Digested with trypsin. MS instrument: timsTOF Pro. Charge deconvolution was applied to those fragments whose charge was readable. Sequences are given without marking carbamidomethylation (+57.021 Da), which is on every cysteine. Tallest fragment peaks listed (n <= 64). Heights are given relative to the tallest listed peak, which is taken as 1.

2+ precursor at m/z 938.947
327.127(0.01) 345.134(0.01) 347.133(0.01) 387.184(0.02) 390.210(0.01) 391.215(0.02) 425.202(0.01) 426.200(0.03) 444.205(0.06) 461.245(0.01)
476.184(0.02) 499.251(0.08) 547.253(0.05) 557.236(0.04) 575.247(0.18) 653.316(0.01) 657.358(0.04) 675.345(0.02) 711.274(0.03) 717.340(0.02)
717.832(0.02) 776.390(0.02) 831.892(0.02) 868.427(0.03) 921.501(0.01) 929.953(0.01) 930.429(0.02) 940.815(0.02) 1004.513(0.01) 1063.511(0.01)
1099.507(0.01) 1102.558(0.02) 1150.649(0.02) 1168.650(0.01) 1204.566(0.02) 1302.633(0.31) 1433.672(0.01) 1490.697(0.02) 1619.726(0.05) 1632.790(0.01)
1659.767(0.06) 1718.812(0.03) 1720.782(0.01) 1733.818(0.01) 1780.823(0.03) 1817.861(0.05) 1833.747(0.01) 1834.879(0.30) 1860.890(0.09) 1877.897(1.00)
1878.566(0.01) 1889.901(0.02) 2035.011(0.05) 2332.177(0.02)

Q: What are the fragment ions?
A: 390.210 -> y3 +WGK; 461.245 -> y4 +A; 776.390 -> y7 +SEV; 1004.513 -> y9 +LD; 1302.633 -> y12 +PSN; 1433.672 -> y13 +M; 717.340 -> y13(2+); 1490.697 -> y14 +G; 1619.726 -> y15 +E; 1718.812 -> y16 +V; 387.184 -> b4; 444.205 -> b5 +G; 575.247 -> b6 +M; 426.200 -> b5-18; 557.236 -> b6-18; 547.253 -> a6; 929.953 -> parent-18(2+); 930.429 -> parent-17(2+)

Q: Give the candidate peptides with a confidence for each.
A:
1. SAVEGMPSNLDSEVAWGK	confident, 99%

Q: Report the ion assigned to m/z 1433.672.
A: The signal at m/z 1433.672 corresponds to y13, namely the last 13 residues (MPSNLDSEVAWGK), charge 1+.